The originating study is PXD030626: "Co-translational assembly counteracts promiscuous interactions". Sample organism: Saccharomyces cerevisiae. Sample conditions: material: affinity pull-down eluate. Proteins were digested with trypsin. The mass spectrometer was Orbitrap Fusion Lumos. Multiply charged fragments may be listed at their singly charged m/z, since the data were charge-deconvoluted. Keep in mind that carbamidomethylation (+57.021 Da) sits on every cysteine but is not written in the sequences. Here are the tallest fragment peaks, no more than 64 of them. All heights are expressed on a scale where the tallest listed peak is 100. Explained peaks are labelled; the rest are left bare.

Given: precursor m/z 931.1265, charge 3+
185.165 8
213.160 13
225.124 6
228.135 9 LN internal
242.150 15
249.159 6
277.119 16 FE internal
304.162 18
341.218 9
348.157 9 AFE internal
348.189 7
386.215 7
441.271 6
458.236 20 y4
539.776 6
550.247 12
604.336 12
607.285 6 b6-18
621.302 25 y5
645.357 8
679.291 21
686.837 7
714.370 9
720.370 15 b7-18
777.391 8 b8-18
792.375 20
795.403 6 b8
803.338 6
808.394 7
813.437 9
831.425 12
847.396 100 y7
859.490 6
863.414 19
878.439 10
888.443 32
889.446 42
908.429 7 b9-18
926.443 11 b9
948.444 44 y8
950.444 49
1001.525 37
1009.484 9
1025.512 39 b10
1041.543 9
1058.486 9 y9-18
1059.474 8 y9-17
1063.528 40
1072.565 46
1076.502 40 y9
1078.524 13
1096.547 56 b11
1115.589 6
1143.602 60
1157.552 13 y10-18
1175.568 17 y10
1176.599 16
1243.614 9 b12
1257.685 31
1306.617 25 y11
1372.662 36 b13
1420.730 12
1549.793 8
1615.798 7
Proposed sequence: EPGLNNIGMVAFEIMVQTPEYPEGR (prob. 90%)
Molecular formula: C123H191N31O39S2 | Explained intensity: 44% | Bond coverage: 13 of 24 | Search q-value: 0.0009 | Protein: Acetyl-CoA carboxylase, mitochondrial (HFA1, P32874) | Position in protein: 1601-1625 | Organism: Saccharomyces cerevisiae | Order not fixed by the main ion series: E1-G8, P19-E20, P22-R25